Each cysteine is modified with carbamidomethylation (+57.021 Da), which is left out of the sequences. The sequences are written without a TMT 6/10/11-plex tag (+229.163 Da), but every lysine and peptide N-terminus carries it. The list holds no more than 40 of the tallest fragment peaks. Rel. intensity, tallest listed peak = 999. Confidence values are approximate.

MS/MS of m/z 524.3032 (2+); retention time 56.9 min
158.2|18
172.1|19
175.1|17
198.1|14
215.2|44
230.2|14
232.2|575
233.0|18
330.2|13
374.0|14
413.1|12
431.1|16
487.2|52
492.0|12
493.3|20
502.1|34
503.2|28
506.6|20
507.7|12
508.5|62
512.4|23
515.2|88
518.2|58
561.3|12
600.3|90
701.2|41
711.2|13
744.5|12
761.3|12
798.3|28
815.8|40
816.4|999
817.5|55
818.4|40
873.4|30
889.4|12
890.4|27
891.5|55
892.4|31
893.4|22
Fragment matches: 232.2: y2, 487.2: b3, 600.3: b4, 816.4: b6, 873.4: b7, 215.2: y2-NH3, 798.3: b6-H2O, 515.2: precursor-H2O(2+), 817.5: b6 13C
Hits: {"GSLITDGR": "99%"}
Formula: C41[13C]4H79N12[15N]O15; Intensity explained: 73%; Backbone bonds with an ion: 4 of 7; Protein's organism: Paratrimastix pyriformis; Measured neutral mass: 1046.592 Da; Order taken from the database: G1-L3, T5-D6

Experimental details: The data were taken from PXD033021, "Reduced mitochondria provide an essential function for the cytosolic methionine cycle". Sample organism: Paratrimastix pyriformis. Recorded for this sample: material: cells; tmt channels: differential centrifugation subcellular fractions (LOPIT). Proteins were digested with trypsin. Fragmentation was carried out by CID, with Orbitrap Fusion as the instrument. MS2 resolution: low (0.5 m/z tolerance).